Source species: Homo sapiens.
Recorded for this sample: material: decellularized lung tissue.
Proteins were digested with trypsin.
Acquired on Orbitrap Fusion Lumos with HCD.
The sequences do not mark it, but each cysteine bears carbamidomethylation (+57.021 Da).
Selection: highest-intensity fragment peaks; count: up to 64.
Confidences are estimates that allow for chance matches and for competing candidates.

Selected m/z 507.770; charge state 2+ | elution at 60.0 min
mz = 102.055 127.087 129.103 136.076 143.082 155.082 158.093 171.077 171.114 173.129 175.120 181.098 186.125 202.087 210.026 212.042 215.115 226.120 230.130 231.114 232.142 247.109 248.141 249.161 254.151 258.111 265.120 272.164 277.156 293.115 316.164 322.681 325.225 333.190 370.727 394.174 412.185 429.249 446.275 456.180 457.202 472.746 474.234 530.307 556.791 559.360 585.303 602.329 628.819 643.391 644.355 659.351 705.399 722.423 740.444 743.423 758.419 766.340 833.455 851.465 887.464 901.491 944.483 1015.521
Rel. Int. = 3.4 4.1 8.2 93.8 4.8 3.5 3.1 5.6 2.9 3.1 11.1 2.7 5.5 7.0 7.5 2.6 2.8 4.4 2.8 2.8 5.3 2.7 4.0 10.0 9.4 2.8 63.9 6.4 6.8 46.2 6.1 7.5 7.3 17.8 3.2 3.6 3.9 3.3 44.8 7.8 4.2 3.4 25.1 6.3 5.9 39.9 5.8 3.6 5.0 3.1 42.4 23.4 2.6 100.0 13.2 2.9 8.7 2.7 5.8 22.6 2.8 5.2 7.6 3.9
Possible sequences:
1. YQ[+0.9840]YLLTGR | confident, 99%
Modified residues: deamidation on Q2
Monoisotopic mass: 1013.5182 Da
Intensity explained: 64%
Source protein: Metalloproteinase inhibitor 3 (TIMP3, P35625)
Residues: 100-107
Precursor neutral mass: 1013.525 Da
Order taken from the database: none
Peak annotations: y6 (722.423), imm(Y) (136.076), a2 (265.120), b2 (293.115), y4 (446.275), y5 (559.360), y7 (851.465), y3 (333.190), y1 (175.120), internal-YL-28 (249.161), internal-LTG-18 (254.151), b3 (456.180), internal-YL (277.156), internal-LTG (272.164), y3-17 (316.164), y7-18 (833.455), y2 (232.142), y4-17 (429.249), y1-17 (158.093), y2-17 (215.115), y6-17 (705.399)